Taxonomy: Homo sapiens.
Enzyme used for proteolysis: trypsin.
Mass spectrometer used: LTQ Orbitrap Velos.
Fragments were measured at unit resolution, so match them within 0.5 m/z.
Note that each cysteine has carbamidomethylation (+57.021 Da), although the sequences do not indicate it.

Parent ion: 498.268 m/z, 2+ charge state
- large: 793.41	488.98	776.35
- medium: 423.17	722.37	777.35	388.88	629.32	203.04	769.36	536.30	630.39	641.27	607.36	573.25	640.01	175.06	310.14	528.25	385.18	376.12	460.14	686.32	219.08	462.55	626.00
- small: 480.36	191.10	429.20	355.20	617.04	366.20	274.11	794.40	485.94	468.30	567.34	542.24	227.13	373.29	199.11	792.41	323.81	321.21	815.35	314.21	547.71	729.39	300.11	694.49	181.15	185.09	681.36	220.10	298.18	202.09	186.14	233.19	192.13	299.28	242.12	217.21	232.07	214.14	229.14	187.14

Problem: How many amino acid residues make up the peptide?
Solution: 9 residues.

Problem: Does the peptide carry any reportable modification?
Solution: Yes. To report: a heavy SILAC label on R9.

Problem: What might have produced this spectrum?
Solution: AMADALLER(+6)
Estimated confidence: 99%

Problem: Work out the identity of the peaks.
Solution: {"181.15": "y1", "310.14": "y2", "423.17": "y3", "536.30": "y4", "607.36": "y5", "722.37": "y6", "793.41": "y7", "203.04": "b2", "274.11": "b3", "460.14": "b5", "573.25": "b6", "686.32": "b7", "815.35": "b8", "776.35": "y7-NH3", "185.09": "b2-H2O", "175.06": "a2", "488.98": "p-H2O++", "777.35": "y7-NH3 M+1", "794.40": "y7 M+1"}

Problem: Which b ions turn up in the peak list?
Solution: b2, b3, b5, b6, b7 and b8.

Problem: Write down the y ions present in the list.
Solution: y1, y2, y3, y4, y5, y6 and y7.

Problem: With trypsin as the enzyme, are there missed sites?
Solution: Zero missed sites.